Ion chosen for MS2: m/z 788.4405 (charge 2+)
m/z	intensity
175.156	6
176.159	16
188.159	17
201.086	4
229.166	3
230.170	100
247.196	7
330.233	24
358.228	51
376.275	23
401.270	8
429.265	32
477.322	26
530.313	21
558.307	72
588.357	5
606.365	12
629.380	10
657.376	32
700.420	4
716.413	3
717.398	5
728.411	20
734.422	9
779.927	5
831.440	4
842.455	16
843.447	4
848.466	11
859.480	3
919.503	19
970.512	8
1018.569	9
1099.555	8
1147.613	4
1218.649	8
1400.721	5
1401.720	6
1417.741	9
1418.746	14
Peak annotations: 376.275 is y1+ +K(+229.16); 477.322 is y2+ +T; 606.365 is y3+ +E; 734.422 is y4+ +Q; 848.466 is y5+ +N; 919.503 is y6+ +A; 1018.569 is y7+ +V; 1147.613 is y8+ +E; 1218.649 is y9+ +A; 358.228 is b1+ +(+229.16)-Q; 429.265 is b2+ +A; 558.307 is b3+ +E; 657.376 is b4+ +V; 728.411 is b5+ +A; 842.455 is b6+ +N; 970.512 is b7+ +Q; 1099.555 is b8+ +E; 588.357 is y3-H2O+; 716.413 is y4-H2O+; 717.398 is y4-NH3+; 831.440 is y5-NH3+; 330.233 is a1+; 401.270 is a2+; 530.313 is a3+; 629.380 is a4+; 700.420 is a5+; 779.927 is precursor-NH3++; 201.086 is internal AE; 230.170 is tag ion
Rank 1: (+229.16)-QAEVANQETK(+229.16) (confidence 99%)
Elemental formula: C61[13C]8H116N16[15N]2O23
Cleavages seen: 9 of 9
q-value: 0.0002
Neutral mass: 1574.866 Da

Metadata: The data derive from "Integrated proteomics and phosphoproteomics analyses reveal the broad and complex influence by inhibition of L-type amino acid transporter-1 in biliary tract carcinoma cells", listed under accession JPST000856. The origin of the sample is Homo sapiens. The sample: strain: KKU-213; material: biliary tract cancer cells; extract: whole proteome. The protease used was trypsin. Spectra from Q Exactive.